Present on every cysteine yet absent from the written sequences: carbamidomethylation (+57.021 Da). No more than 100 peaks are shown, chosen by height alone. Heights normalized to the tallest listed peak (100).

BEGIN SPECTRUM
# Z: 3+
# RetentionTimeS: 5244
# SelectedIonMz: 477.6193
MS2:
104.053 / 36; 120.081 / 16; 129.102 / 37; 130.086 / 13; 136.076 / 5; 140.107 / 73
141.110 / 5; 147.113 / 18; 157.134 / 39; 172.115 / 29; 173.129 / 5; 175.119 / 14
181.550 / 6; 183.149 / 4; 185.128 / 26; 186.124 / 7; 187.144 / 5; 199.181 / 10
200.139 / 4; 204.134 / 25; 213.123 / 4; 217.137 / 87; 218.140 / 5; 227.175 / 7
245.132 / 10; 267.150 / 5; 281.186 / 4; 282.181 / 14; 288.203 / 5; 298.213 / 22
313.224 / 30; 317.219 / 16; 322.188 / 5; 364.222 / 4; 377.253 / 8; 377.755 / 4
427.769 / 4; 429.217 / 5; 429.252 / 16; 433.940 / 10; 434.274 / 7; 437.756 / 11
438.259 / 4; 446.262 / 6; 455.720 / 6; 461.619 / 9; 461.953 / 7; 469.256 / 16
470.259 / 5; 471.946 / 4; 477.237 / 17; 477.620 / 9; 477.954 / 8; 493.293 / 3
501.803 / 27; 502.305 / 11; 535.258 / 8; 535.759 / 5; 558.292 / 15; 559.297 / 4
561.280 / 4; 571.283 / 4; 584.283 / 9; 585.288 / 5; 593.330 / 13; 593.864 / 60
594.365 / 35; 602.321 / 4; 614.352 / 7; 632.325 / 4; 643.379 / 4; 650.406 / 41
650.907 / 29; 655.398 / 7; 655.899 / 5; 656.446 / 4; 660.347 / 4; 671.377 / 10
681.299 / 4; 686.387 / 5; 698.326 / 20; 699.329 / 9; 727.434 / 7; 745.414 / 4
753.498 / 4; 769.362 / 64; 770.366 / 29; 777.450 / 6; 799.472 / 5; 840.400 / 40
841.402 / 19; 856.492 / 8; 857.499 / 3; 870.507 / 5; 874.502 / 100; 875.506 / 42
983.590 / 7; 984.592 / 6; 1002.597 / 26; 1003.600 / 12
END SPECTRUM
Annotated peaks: [(104.05, "imm M"), (120.08, "imm F"), (129.10, "y1-H2O+"), (130.09, "y1-NH3+"), (147.11, "y1+"), (186.12, "y2-H2O+"), (204.13, "y2+"), (217.14, "a2+"), (218.14, "a2+ M+1"), (245.13, "b2+"), (282.18, "int. PK(prop)"), (298.21, "int. LK(prop)"), (313.22, "int. K(prop)K"), (317.22, "y3+"), (429.25, "b3+"), (433.94, "y10+++"), (434.27, "y10+++ M+1"), (437.76, "y7++"), (438.26, "y7++ M+1"), (446.26, "y4+"), (471.95, "prec-NH3+++"), (477.62, "prec+++"), (477.95, "prec+++ M+1"), (501.80, "y8++"), (502.31, "y8++ M+1"), (558.29, "int. PK(prop)FE"), (559.30, "int. PK(prop)FE M+1"), (593.33, "y5+"), (593.86, "y9++"), (594.37, "y9++ M+1"), (650.41, "y10++"), (650.91, "y10++ M+1"), (671.38, "int. PK(prop)FEL"), (777.45, "y6+"), (856.49, "y7-H2O+"), (857.50, "y7-H2O+ M+1"), (874.50, "y7+"), (875.51, "y7+ M+1"), (1002.60, "y8+"), (1003.60, "y8+ M+1")]
Shortlist:
- MLK(prop)KPK(prop)FELGK (90%)
Intensity explained: 57%
Organism: Homo sapiens
Measured neutral mass: 1429.836 Da
Residues whose order the peaks leave open: none

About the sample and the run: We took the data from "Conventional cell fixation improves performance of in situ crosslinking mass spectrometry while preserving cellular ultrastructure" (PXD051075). Organisms in this study: Escherichia coli and Homo sapiens. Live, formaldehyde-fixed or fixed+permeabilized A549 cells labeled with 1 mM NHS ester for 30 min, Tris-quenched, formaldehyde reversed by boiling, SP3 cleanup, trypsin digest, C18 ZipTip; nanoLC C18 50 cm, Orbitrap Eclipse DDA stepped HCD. Experimental condition: strain: A549; material: cells; treatment: 4% formaldehyde fixation; dose: 1 mM labeling reagent; time: 30 min labeling; medium: Ham's F-12K with 10% FBS. enzyme=trypsin. Fragmentation was carried out by HCD, with Orbitrap Eclipse as the instrument.